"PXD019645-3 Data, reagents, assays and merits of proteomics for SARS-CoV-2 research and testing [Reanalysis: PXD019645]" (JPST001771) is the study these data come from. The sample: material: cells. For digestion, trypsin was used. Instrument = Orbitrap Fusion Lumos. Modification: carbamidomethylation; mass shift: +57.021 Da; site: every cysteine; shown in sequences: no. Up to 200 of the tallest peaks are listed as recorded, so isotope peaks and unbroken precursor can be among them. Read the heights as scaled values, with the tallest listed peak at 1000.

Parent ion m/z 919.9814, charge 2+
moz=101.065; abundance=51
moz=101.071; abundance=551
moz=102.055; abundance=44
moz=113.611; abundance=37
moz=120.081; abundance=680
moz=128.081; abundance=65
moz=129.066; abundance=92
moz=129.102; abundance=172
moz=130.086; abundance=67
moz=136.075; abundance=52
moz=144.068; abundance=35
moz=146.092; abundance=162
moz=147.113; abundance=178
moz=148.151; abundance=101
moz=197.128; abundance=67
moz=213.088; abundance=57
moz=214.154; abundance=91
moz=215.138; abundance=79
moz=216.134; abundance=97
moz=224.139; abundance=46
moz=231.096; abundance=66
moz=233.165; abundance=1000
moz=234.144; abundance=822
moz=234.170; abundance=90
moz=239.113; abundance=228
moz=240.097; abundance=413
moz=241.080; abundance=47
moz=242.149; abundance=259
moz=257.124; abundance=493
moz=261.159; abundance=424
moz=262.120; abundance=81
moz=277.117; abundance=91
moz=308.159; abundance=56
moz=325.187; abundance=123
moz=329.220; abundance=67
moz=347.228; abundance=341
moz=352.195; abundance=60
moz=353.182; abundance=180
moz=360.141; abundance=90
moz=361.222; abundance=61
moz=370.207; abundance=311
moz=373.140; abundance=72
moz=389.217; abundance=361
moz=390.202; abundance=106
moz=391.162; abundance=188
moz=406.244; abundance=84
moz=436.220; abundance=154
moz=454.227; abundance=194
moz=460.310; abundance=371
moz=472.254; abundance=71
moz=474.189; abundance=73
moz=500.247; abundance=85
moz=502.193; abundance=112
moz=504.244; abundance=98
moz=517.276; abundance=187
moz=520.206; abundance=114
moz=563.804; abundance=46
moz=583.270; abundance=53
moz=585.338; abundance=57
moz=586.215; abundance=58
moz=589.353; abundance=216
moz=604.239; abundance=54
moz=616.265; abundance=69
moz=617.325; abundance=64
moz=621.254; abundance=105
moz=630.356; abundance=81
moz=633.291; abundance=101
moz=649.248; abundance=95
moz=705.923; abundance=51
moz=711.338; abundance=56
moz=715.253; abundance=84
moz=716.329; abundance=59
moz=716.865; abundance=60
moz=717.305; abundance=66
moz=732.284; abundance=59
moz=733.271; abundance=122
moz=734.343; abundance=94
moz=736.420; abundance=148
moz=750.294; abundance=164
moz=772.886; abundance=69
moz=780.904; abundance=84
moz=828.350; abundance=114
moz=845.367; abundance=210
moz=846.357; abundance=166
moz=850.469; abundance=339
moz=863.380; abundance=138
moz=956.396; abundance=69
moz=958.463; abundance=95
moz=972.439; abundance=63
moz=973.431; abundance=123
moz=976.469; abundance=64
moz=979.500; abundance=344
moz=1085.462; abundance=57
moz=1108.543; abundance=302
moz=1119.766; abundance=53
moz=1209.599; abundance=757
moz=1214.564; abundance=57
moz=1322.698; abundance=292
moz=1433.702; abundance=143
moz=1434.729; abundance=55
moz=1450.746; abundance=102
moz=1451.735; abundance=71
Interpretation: FLQQLTEENFELISK
Confidence in the match: 99%
Other candidates: none found
Modifications: none | Calculated monoisotopic mass: 1837.9462 Da | Error: +1.1 ppm | Matched intensity: 65% | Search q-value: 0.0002 | Observed mass: 1837.948 Da | Stretches of unproven order: F1-L2
Peak assignments: 101.071 -> immonium Q; 102.055 -> immonium E; 120.081 -> immonium F; 129.102 -> y1-H2O; 130.086 -> y1-NH3; 147.113 -> y1; 197.128 -> internal LT-H2O; 213.088 -> internal TE-H2O; 214.154 -> internal LQ-CO; 215.138 -> internal LT; 216.134 -> y2-H2O; 231.096 -> internal TE; 233.165 -> a2; 234.144 -> y2; 234.170 -> a2 M+1; 242.149 -> internal LQ; 257.124 -> internal QQ; 261.159 -> b2; 262.120 -> internal NF; 277.117 -> internal FE; 329.220 -> y3-H2O; 347.228 -> y3; 360.141 -> internal TEE; 361.222 -> a3; 370.207 -> internal LQQ; 389.217 -> b3; 390.202 -> internal FEL; 391.162 -> internal ENF; 460.310 -> y4; 500.247 -> b4-NH3; 504.244 -> internal NFEL; 517.276 -> b4; 520.206 -> internal EENF; 589.353 -> y5; 630.356 -> b5; 716.865 -> y12-H2O++; 736.420 -> y6; 780.904 -> y13-H2O++; 850.469 -> y7; 979.500 -> y8; 1108.543 -> y9; 1209.599 -> y10; 1433.702 -> y12-NH3; 1450.746 -> y12